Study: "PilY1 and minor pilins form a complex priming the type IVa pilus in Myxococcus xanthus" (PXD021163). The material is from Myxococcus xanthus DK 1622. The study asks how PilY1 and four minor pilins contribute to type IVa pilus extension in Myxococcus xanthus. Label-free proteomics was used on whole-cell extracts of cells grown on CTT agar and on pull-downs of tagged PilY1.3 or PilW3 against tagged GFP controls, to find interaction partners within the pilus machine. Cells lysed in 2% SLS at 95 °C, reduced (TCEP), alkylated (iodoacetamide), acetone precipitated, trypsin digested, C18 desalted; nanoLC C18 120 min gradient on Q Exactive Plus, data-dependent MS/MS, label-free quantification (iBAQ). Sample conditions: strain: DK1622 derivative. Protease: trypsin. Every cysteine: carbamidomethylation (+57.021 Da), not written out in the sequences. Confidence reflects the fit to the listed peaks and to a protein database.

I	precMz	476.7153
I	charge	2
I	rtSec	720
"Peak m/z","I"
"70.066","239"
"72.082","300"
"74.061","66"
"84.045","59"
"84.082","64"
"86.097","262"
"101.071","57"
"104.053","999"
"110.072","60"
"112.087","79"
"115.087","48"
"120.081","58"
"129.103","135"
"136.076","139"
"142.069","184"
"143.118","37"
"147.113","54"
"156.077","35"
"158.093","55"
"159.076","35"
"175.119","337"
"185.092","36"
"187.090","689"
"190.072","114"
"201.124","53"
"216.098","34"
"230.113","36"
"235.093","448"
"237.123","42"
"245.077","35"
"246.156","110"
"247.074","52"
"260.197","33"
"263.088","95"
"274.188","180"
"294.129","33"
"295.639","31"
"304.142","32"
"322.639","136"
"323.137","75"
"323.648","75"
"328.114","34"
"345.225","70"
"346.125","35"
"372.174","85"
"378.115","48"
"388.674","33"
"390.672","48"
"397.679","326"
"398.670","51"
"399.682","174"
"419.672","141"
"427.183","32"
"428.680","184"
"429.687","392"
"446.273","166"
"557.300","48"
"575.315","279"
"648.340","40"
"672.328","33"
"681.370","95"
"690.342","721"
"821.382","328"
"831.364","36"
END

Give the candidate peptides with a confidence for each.
MMDETVAR (almost certain)

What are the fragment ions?
- imm. M, 104.053
- y6, 690.342
- a2, 235.093
- y1, 175.119
- y7, 821.382
- imm. V, 72.082
- y5, 575.315
- y4, 446.273
- y2, 246.156
- b2, 263.088
- imm. R-NH3, 112.087
- y3, 345.225
- imm. T, 74.061
- imm. E-H2O, 84.045
- y1-NH3, 158.093
- internal-TV, 201.124
- internal-MD, 247.074
- y5-H2O, 557.300
- b3, 378.115
- b2-H2O, 245.077
- internal-DET, 346.125
- internal-DET-H2O, 328.114
- y6-H2O, 672.328

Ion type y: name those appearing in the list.
y1, y2, y3, y4, y5, y6 and y7.

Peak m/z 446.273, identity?
It is y4 at m/z 446.273: the last 4 residues (TVAR), charge 1+.

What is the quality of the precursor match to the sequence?
The m/z should be 476.7150 in theory, so the error is +0.7 ppm.

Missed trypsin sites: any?
None present.